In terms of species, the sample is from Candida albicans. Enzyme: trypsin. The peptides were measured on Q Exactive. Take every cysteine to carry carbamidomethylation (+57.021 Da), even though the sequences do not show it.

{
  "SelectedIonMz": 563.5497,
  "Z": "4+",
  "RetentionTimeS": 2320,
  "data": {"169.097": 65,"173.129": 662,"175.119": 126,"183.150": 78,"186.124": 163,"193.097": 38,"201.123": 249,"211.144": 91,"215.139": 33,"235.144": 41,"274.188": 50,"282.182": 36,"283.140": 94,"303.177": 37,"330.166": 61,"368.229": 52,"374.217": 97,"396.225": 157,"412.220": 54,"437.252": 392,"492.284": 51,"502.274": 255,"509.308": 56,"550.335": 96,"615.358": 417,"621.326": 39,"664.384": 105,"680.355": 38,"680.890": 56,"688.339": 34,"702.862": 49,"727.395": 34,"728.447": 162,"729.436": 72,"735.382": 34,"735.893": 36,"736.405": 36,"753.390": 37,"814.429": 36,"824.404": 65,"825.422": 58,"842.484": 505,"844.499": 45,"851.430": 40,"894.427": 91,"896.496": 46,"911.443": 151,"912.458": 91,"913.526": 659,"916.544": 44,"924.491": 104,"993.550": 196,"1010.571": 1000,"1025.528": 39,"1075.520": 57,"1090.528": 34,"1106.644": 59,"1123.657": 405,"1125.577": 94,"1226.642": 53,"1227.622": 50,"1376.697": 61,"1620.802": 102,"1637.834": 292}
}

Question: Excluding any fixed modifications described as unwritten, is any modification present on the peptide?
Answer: Nope.

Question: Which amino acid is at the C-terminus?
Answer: Arginine [R].

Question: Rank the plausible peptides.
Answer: SLEVGKPADKTTISCNIYVR (very strong, 99%)

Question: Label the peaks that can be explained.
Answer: 173.129 -> a2, 175.119 -> y1, 201.123 -> b2, 274.188 -> y2, 330.166 -> b3, 412.220 -> internal KPAD, 437.252 -> y3, 550.335 -> y4, 664.384 -> y5, 735.382 -> y12^2, 824.404 -> y6, 851.430 -> b16^2, 894.427 -> y7-NH3, 911.443 -> y7, 1125.577 -> y9, 1620.802 -> y14-NH3, 1637.834 -> y14

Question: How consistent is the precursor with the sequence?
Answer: With a calculated m/z of 563.5492, the error comes to +0.8 ppm.

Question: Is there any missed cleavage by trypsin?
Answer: Yes: after K10 (1 in all).

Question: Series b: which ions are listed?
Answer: b2, b3 and b16.

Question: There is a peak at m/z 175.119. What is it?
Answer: Ion: y1. m/z: 175.119. Corresponds to the last residue (R), charge 1+.